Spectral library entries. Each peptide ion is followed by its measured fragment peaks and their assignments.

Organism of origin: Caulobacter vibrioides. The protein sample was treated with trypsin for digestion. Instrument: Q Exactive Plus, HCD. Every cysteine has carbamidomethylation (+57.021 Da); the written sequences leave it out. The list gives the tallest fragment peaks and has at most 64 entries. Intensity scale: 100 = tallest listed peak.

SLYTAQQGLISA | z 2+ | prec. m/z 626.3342
- 87.100 [6]
- 90.056 [3] = y1
- 101.072 [7] = Q immonium
- 104.053 [9]
- 110.071 [2]
- 120.081 [15]
- 129.102 [6]
- 131.081 [3]
- 136.076 [41] = Y immonium
- 159.076 [9] = y2-H2O
- 166.087 [3]
- 171.113 [3] = internal-GL
- 173.128 [44] = a2
- 175.119 [6]
- 177.087 [100] = y2
- 183.113 [3] = b2-H2O
- 183.149 [6]
- 193.097 [6]
- 200.102 [3] = internal-AQ
- 201.123 [39] = b2
- 211.144 [6]
- 228.481 [2]
- 229.117 [5]
- 237.123 [2] = internal-YT-CO
- 247.108 [2] = internal-YT-H2O
- 257.125 [3] = internal-QQ
- 265.118 [3] = internal-YT
- 268.168 [2]
- 284.196 [3] = internal-GLI
- 290.172 [7] = y3
- 299.171 [9] = internal-QGL
- 301.153 [2] = internal-TAQ
- 312.191 [10]
- 315.166 [3]
- 325.149 [2]
- 364.188 [6] = b3
- 369.214 [2]
- 382.207 [3]
- 394.144 [7]
- 410.204 [3]
- 426.236 [3]
- 428.252 [3]
- 429.210 [2] = internal-TAQQ
- 465.235 [2] = b4
- 491.262 [3]
- 509.267 [2]
- 518.259 [3] = b5-H2O
- 525.301 [3]
- 608.339 [7]
- 646.322 [2] = b6-H2O
- 649.296 [2]
- 734.347 [3]
- 757.428 [6]
- 831.397 [6] = b8-H2O
- 832.378 [3] = b8-NH3
- 849.401 [9] = b8
- 856.497 [2]
- 906.386 [9]
- 907.375 [3]
- 934.520 [2]
- 944.482 [3] = b9-H2O
- 962.485 [2] = b9
- 1019.470 [2]
- 1143.668 [2]
Match confidence: 0.99

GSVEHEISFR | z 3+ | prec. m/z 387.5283
- 84.045 [6] = E-H2O immonium
- 84.081 [24]
- 86.097 [100] = L/I immonium
- 99.056 [10]
- 102.056 [7] = E immonium
- 110.072 [20] = H immonium
- 117.066 [11] = a2
- 120.081 [10] = F immonium
- 129.102 [44]
- 130.087 [11]
- 141.066 [2]
- 143.118 [17]
- 145.061 [7] = b2
- 147.113 [15]
- 157.133 [56]
- 158.092 [2] = y1-NH3
- 159.076 [2]
- 159.113 [11] = internal-SV-CO
- 167.055 [2]
- 171.112 [2]
- 175.119 [10] = y1
- 185.129 [9]
- 187.108 [2] = internal-SV
- 187.144 [5]
- 201.122 [3] = internal-IS
- 215.138 [2]
- 225.043 [2]
- 226.119 [5] = b3-H2O
- 227.039 [3]
- 240.134 [2]
- 241.093 [3]
- 244.129 [2] = b3
- 249.098 [8] = internal-EH-H2O
- 253.092 [2]
- 254.149 [2]
- 258.144 [6]
- 262.150 [13]
- 267.109 [9] = internal-EH
- 276.155 [5]
- 305.158 [2] = y2-NH3
- 322.187 [2] = y2
- 352.160 [3]
- 366.178 [2] = internal-VEH
- 372.188 [2]
- 378.139 [5] = internal-EHE-H2O
- 389.240 [3]
- 394.705 [21] = y6(2+)
- 394.748 [4]
- 396.150 [2] = internal-EHE
- 409.218 [15] = y3
- 450.220 [10] = y7-H2O(2+)
- 452.259 [3]
- 459.223 [2] = y7(2+)
- 459.727 [2]
- 487.781 [5]
- 488.277 [5]
- 490.286 [3]
- 522.304 [13] = y4
- 523.297 [3]
- 540.240 [2]
- 639.310 [2]
- 651.347 [13] = y5
- 660.387 [12]
- 788.390 [4]
Match confidence: 0.99

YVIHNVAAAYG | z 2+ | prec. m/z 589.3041
- 84.081 [3]
- 86.097 [9] = L/I immonium
- 91.055 [3]
- 110.072 [8] = H immonium
- 115.087 [1] = internal-AA-CO
- 119.049 [3]
- 129.102 [5]
- 130.086 [3]
- 136.076 [100] = Y immonium
- 143.081 [2] = internal-AA
- 147.113 [3]
- 166.061 [2]
- 175.119 [3]
- 207.113 [7] = internal-AY-CO
- 214.118 [1] = internal-NV
- 222.076 [4]
- 235.108 [4] = internal-AY
- 235.144 [2] = a2
- 237.135 [3]
- 239.102 [24] = y2
- 251.150 [2] = internal-IH
- 252.109 [2] = internal-HN
- 253.093 [2]
- 260.198 [2]
- 263.140 [2] = b2
- 274.186 [2]
- 349.702 [3]
- 351.177 [3] = internal-HNV
- 363.700 [1] = b6(2+)
- 365.193 [2] = internal-IHN
- 385.219 [2]
- 420.739 [2]
- 422.214 [2] = internal-HNVA
- 464.261 [2] = internal-VIHN
- 485.288 [1] = a4
- 493.252 [1]
- 513.284 [3] = b4
- 564.288 [2]
- 571.281 [1]
- 627.324 [6] = b5
- 634.374 [1]
- 698.392 [2]
- 705.402 [2]
- 726.391 [7] = b6
- 769.398 [1]
- 797.427 [6] = b7
- 826.431 [1]
- 840.452 [2]
- 868.465 [11] = b8
- 939.504 [6] = b9
Match confidence: 0.99

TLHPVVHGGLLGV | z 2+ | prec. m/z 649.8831
- 101.072 [5]
- 104.053 [81]
- 110.072 [100] = H immonium
- 120.081 [21]
- 129.102 [14]
- 136.076 [6]
- 138.066 [11]
- 147.113 [5]
- 149.074 [38]
- 171.113 [7]
- 175.107 [9] = y2
- 187.144 [20] = a2
- 199.180 [9]
- 214.154 [5]
- 215.139 [6] = b2
- 227.175 [9]
- 228.134 [6] = internal-GGL
- 233.165 [8]
- 235.119 [5]
- 240.099 [10]
- 243.080 [18]
- 246.156 [11]
- 248.160 [15]
- 251.150 [5]
- 258.109 [6]
- 260.106 [81]
- 261.159 [6]
- 276.134 [6]
- 277.118 [5]
- 288.190 [4] = y3
- 290.161 [5]
- 334.187 [13] = b3-H2O
- 342.682 [12]
- 352.198 [60] = b3
- 363.187 [6]
- 373.191 [11]
- 385.227 [22]
- 399.225 [25]
- 433.258 [9] = internal-HPVV
- 441.766 [7]
- 449.748 [39] = b9(2+)
- 455.765 [7]
- 484.276 [4]
- 492.293 [25]
- 506.290 [34] = b10(2+)
- 542.816 [7] = y11(2+)
- 547.299 [6] = internal-PVVHGG
- 551.268 [16]
- 614.286 [12]
- 632.386 [8]
- 652.380 [9] = y7
- 660.384 [13]
- 666.294 [14]
- 773.464 [14]
- 779.378 [17]
- 782.376 [5]
- 783.382 [6]
- 797.438 [6]
- 830.486 [7]
- 926.447 [30]
- 947.569 [36] = y10
- 1011.569 [5] = b10
- 1039.529 [26]
- 1150.566 [5]
Match confidence: 0.99